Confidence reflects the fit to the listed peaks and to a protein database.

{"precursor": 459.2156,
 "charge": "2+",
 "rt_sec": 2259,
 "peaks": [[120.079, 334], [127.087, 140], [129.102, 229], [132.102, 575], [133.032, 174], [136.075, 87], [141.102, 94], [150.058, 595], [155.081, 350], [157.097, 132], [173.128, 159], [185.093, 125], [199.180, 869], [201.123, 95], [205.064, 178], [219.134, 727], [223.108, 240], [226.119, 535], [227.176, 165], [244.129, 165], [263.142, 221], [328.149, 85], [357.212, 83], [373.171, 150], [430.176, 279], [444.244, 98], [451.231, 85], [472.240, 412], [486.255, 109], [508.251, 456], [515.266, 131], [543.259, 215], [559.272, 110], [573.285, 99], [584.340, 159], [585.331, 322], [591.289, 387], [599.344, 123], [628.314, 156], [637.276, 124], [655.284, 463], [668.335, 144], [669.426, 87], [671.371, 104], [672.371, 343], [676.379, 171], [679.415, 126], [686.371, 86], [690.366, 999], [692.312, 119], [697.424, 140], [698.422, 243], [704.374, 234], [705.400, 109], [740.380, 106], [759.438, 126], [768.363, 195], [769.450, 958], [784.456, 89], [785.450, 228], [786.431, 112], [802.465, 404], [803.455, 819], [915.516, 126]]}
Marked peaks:
150.058,y1 +M
263.142,y2 +I
692.312,y6
155.081,b2 +GP
226.119,b3 +A
451.231,b5 +PQ
508.251,b6 +G
655.284,b7 +M(ox)
768.363,b8 +I
628.314,y6-CH4SO
591.289,b7-CH4SO
637.276,b7-H2O
704.374,b8-CH4SO
127.087,a2
740.380,a8
430.176,int PQGM(ox)
543.259,int PQGM(ox)I
Best candidate: GPAPQGM(ox)IM
Probability correct: 0.99
Other contenders: n/a
Modified residues: oxidation on M7; Molecular formula: C38H64N10O12S2; Theoretical neutral mass: 916.4147 Da; Precursor error: +2.2 ppm; Share of listed intensity explained: 29%; Backbone bonds with an ion: 6 of 8; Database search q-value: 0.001; Species: Homo sapiens; Precursor neutral mass: 916.417 Da; Stretches of unproven order: G1-P2, P4-Q5

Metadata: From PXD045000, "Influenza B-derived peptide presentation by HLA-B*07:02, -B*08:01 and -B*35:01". The sample originates from Homo sapiens. The sample: strain: C1R.B*07:02; material: B-lymphoblastoid cells; genotype: transfected with HLA-B*07:02; treatment: uninfected; extract: HLA class I peptides immunopurified with W6/32 antibody; fraction: pool 5. Take into account that no protease digestion was applied to these peptides. Acquisition was done on Q Exactive.